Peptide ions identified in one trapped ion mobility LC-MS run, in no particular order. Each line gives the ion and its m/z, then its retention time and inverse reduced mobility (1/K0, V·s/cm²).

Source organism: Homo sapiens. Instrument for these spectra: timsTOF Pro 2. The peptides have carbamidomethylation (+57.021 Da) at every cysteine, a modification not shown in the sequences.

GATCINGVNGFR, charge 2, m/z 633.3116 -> 1/K0 0.955, RT 50.2 min
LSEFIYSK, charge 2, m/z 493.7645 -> 1/K0 0.868, RT 54.4 min
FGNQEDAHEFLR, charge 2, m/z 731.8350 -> 1/K0 1.019, RT 49.7 min
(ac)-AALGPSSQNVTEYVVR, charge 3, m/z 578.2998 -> 1/K0 0.883, RT 78.4 min
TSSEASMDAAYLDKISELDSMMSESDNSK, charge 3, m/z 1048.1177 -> 1/K0 1.090, RT 89.0 min
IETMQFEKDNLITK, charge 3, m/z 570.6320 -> 1/K0 0.885, RT 60.6 min
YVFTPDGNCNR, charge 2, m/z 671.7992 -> 1/K0 0.979, RT 46.0 min
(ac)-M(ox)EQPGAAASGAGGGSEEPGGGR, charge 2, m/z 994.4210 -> 1/K0 1.200, RT 39.9 min
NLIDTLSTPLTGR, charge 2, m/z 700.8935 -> 1/K0 1.019, RT 82.1 min
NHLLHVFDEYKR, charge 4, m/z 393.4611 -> 1/K0 0.763, RT 48.3 min
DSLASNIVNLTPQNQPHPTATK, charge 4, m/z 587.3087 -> 1/K0 0.908, RT 65.7 min
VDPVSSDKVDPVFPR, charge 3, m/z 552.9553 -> 1/K0 0.878, RT 59.7 min
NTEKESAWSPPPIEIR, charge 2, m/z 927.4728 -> 1/K0 1.142, RT 63.4 min
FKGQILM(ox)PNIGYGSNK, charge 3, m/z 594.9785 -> 1/K0 0.864, RT 57.2 min
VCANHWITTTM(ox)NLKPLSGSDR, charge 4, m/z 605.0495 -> 1/K0 0.930, RT 59.2 min
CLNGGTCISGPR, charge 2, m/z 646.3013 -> 1/K0 0.962, RT 39.7 min
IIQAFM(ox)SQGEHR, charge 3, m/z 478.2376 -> 1/K0 0.806, RT 37.6 min
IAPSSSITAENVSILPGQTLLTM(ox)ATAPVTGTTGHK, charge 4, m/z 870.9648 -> 1/K0 1.119, RT 89.2 min
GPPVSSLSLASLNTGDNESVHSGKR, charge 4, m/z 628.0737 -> 1/K0 0.921, RT 59.0 min
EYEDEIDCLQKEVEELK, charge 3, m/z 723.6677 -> 1/K0 0.939, RT 85.0 min
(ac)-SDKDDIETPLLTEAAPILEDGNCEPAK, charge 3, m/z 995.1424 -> 1/K0 1.063, RT 92.2 min
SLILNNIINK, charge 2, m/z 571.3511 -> 1/K0 0.942, RT 70.0 min
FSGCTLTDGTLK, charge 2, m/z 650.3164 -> 1/K0 0.972, RT 55.4 min
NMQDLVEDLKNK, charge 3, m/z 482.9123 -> 1/K0 0.805, RT 62.2 min
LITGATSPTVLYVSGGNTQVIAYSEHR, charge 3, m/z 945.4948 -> 1/K0 1.146, RT 75.5 min
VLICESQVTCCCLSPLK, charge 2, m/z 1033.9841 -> 1/K0 1.200, RT 72.2 min
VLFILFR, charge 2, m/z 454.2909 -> 1/K0 0.813, RT 88.5 min
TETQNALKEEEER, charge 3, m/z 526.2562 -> 1/K0 0.851, RT 29.7 min
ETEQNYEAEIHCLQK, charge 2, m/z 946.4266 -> 1/K0 1.167, RT 52.0 min
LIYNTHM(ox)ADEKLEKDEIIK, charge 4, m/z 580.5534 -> 1/K0 0.922, RT 52.3 min
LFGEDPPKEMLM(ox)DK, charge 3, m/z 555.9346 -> 1/K0 0.846, RT 57.6 min